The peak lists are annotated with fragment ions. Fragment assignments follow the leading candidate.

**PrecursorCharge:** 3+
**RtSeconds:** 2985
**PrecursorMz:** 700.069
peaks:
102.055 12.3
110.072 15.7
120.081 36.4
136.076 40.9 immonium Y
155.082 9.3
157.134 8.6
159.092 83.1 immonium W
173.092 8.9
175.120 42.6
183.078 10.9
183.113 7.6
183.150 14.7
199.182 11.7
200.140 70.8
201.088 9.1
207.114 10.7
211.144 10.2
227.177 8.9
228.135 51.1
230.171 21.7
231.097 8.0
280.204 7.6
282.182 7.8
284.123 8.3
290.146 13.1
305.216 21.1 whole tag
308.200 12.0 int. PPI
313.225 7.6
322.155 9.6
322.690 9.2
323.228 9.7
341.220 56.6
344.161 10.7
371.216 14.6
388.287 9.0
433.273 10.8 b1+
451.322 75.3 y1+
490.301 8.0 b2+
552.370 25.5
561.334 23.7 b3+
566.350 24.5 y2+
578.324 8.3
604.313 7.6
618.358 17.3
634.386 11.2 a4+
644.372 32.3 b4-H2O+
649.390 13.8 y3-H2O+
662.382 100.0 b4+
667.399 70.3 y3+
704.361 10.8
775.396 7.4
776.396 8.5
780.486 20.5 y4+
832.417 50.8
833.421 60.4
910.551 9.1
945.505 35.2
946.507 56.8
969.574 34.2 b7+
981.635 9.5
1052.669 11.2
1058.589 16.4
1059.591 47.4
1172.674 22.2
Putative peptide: (tmtpro)-QGATPPIWYLTDK(tmtpro) [firm, 99%]
Share of listed intensity explained: 38%
From protein: Double-stranded RNA-specific adenosine deaminase (Adar, Q99MU3)
Position in protein: 299-311
Neutral mass: 2097.185 Da
Order not shown by the fragments: P5-I7, W8-Y9

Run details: The sample was sourced from Mus musculus. Experimental condition: material: medial prefrontal cortex. Protease for the digest: trypsin. The experiment used Orbitrap Fusion Lumos as its mass spectrometer.